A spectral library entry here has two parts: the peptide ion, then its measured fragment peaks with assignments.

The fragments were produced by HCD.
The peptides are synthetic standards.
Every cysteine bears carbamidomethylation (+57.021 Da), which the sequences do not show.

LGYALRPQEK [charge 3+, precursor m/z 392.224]
112.087 <2.10> Imm-R-NH3;
115.087 <1.94>;
119.049 <1.44>;
120.081 <3.83>;
129.102 <19.59> y1-H2O;
130.086 <17.04> y1-NH3;
136.076 <87.84> Imm-Y;
143.118 <9.76> a2;
147.113 <19.35> y1;
155.081 <1.71>;
157.109 <1.23>;
157.133 <4.71> internal-AL-CO;
171.113 <9.97> b2;
175.118 <2.00>;
185.129 <1.63> internal-AL;
193.097 <100.00> internal-GY-CO;
197.128 <1.36>;
207.113 <12.98> internal-YA-CO;
221.092 <39.11> internal-GY;
226.119 <6.85> internal-PQ;
235.107 <7.60> internal-YA;
240.133 <4.34>;
247.108 <1.23>;
253.166 <5.09>;
254.162 <2.51> internal-RP;
258.145 <13.32> y2-H2O;
270.192 <3.12> internal-LR;
276.155 <7.29> y2;
292.129 <16.98> internal-GYA;
324.203 <1.56>;
329.186 <1.10> y5^2;
334.178 <1.05> b3;
341.229 <10.31> internal-ALR;
355.161 <7.46> internal-PQE;
373.173 <1.82>;
377.216 <1.99> y6-NH3^2;
385.730 <8.32> y6^2;
386.237 <2.56>;
387.185 <2.82> y3-NH3;
404.216 <1.73> y3;
405.213 <1.47> b4;
412.244 <1.35> y7-H2O^2;
412.735 <2.82> y7-NH3^2;
421.248 <29.57> y7^2;
455.308 <1.08>;
466.228 <3.04>;
467.310 <1.37>;
483.258 <4.31> y4-H2O;
484.248 <2.28>;
494.269 <2.18> y8-NH3^2;
495.308 <2.60>;
501.266 <20.54> y4;
502.780 <18.40> y8^2;
504.294 <4.32> internal-YALR;
511.264 <2.03> internal-RPQE;
512.255 <1.37>;
513.770 <2.31>;
515.292 <2.66>;
522.289 <1.36> y9-H2O^2;
522.780 <2.40> y9-NH3^2;
529.274 <2.60>;
531.290 <47.49> y9^2;
533.321 <2.87>;
538.344 <3.01>;
561.315 <14.82>;
566.344 <5.63>;
596.355 <2.41>;
599.348 <1.25>;
622.331 <1.20>;
624.347 <4.85>;
635.321 <1.21>;
639.356 <3.12> y5-H2O;
640.344 <7.38> y5-NH3;
642.355 <5.63>;
657.368 <18.93> y5;
667.389 <7.02>;
675.392 <1.38>;
678.361 <1.03>;
695.383 <10.52>;
701.417 <2.09>;
713.393 <14.43>;
729.404 <4.23>;
752.443 <4.16> y6-H2O;
753.428 <8.30>;
758.432 <5.78>;
759.425 <3.05>;
770.452 <35.42> y6;
786.426 <10.41>;
806.453 <1.61>;
823.478 <7.14> y7-H2O;
824.466 <15.80> y7-NH3;
830.453 <5.84>;
841.489 <70.26> y7;
858.444 <4.53>;
859.458 <2.39>;
876.456 <1.85>;
887.474 <13.83>;
915.469 <10.56>;
932.499 <1.73>;
933.483 <6.36>
How sure: almost certain, 99%

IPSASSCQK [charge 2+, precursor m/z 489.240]
101.782 <1.22>;
109.267 <1.31>;
110.071 <1.69>;
112.592 <1.29>;
123.560 <1.65>;
129.102 <13.16> y1-H2O;
129.168 <1.99>;
130.086 <4.81> y1-NH3;
133.043 <3.83> Imm-C(cam);
141.456 <1.81>;
142.121 <1.83>;
147.112 <6.54> y1;
156.397 <3.01>;
157.097 <18.08> internal-PS-CO;
159.075 <3.81> internal-SA;
167.081 <4.91> internal-PS-H2O;
175.119 <4.59>;
183.149 <8.54> a2;
185.092 <18.40> internal-PS;
187.144 <7.45>;
194.707 <3.13>;
204.422 <2.42>;
211.144 <7.73> b2;
217.081 <4.28>;
238.118 <9.67> internal-PSA-H2O;
240.135 <4.80>;
256.129 <4.57> internal-PSA;
257.162 <5.98> y2-H2O;
258.144 <9.59> y2-NH3;
275.171 <7.52> y2;
289.096 <7.69> internal-CQ;
341.225 <3.29>;
343.159 <3.52> internal-PSAS;
356.688 <4.87>;
388.128 <3.38>;
394.172 <3.46>;
423.690 <4.82> y8-H2O^2;
432.697 <46.78> y8^2;
435.202 <12.30> y3;
436.212 <3.52>;
441.925 <3.89>;
513.003 <3.17>;
522.236 <16.97> y4;
533.268 <29.88>;
572.221 <3.37>;
581.052 <3.15>;
585.458 <3.25>;
607.250 <4.17>;
609.264 <29.25> y5;
630.326 <3.24>;
644.684 <3.24>;
648.297 <4.95>;
680.302 <40.99> y6;
749.322 <5.36> y7-H2O;
750.314 <7.26> y7-NH3;
763.317 <5.00>;
767.336 <100.00> y7;
777.317 <8.69>;
794.313 <3.12>;
846.380 <3.66> y8-H2O;
864.388 <30.74> y8
How sure: almost certain, 99%